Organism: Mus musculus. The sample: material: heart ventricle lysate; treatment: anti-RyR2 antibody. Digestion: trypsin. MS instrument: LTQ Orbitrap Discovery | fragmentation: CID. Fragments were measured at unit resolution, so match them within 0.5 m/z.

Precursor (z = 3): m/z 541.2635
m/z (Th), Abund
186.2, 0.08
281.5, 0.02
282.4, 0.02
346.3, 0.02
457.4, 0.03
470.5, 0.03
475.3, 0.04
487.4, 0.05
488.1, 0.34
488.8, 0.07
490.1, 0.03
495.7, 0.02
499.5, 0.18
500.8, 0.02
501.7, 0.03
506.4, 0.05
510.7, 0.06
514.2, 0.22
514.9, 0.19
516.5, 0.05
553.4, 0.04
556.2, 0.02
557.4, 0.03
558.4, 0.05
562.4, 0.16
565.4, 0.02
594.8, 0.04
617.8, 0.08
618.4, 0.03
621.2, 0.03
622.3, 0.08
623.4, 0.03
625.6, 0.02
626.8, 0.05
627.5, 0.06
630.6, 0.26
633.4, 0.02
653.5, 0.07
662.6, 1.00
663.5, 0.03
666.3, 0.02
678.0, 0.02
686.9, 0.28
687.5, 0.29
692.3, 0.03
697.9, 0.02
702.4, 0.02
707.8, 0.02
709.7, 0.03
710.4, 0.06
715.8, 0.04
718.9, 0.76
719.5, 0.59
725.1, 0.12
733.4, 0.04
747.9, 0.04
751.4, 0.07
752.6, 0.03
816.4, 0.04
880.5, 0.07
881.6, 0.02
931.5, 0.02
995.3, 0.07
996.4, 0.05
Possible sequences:
1. [+57.0215]-KLAEKDEEM[+15.9949]EQAK, probability 80%
2. K[+57.0215]LAEKDEEM[+15.9949]EQAK, probability 10%
Same sequence; the site is what is uncertain.
Precursor neutral mass: 1620.769 Da
Fragment assignments under the best match: 346.3 [y3 +QAK]; 475.3 [y4 +E]; 622.3 [y5 +M[+15.9949]]; 751.4 [y6 +E]; 880.5 [y7 +E]; 995.3 [y8 +D]; 562.4 [y9^2 +K]; 626.8 [y10^2 +E]; 662.6 [y11^2 +A]; 718.9 [y12^2 +L]; 186.2 [b1 +[+57.0215]-K]; 499.5 [b4 +LAE]; 627.5 [b5 +K]; 623.4 [y5 M+1]; 752.6 [y6 M+1]; 881.6 [y7 M+1]; 996.4 [y8 M+1]